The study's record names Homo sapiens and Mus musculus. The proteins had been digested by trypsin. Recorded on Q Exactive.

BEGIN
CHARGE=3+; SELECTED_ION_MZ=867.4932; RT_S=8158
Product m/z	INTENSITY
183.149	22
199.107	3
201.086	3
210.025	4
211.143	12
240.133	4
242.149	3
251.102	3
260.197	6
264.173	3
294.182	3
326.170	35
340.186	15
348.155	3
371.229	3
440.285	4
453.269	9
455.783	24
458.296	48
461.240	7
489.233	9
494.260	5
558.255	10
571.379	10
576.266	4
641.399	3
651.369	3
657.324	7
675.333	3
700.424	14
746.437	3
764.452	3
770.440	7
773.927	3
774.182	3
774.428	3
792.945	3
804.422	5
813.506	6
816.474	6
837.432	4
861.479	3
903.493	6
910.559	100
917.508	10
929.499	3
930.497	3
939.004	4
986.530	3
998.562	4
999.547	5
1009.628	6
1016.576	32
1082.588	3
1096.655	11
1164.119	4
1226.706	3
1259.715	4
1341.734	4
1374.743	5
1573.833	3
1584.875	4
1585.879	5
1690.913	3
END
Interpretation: ISKQLAEFVPLDYSVPIEIPTIK, 99%
Mods: none | Elemental formula: C123H198N26O35 | Monoisotopic mass: 2599.4513 Da | Error: +2.5 ppm | Share of listed intensity explained: 84% | Cleavages seen: 14 of 22 | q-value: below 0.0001 | From protein: Large ribosomal subunit protein mL65 (MRPS30, Q9NP92) | Position in protein: 243-265 | Order not fixed by the main ion series: I1-A6, P10-L11, P20-T21, I22-K23
Fragment ions: internal-PL-28 183.15, internal-PT 199.11, internal-AE 201.09, internal-PL 211.14, internal-QL 242.15, internal-YS 251.10, y2 260.20, internal-PLD 326.17, internal-PIE 340.19, internal-AEF 348.16, y4-18 440.29, internal-PIEI 453.27, y8^2 455.78, y4 458.30, internal-LAEF 461.24, internal-PLDY 489.23, y5 571.38, internal-PLDYS 576.27, b6 641.40, internal-PIEIPT 651.37, internal-PLDYSV 675.33, y6 700.42, b7 770.44, y14^2 792.95, y7 813.51, b15-17^2 837.43, precursor-18^3 861.48, y8 910.56, b8 917.51, b9-18 998.56, b9-17 999.55, y9 1009.63, b9 1016.58, y10 1096.66, b11 1226.71, y11 1259.72, b12 1341.73, y12 1374.74, b14-18 1573.83, y14 1584.88, y14+i 1585.88, b15 1690.91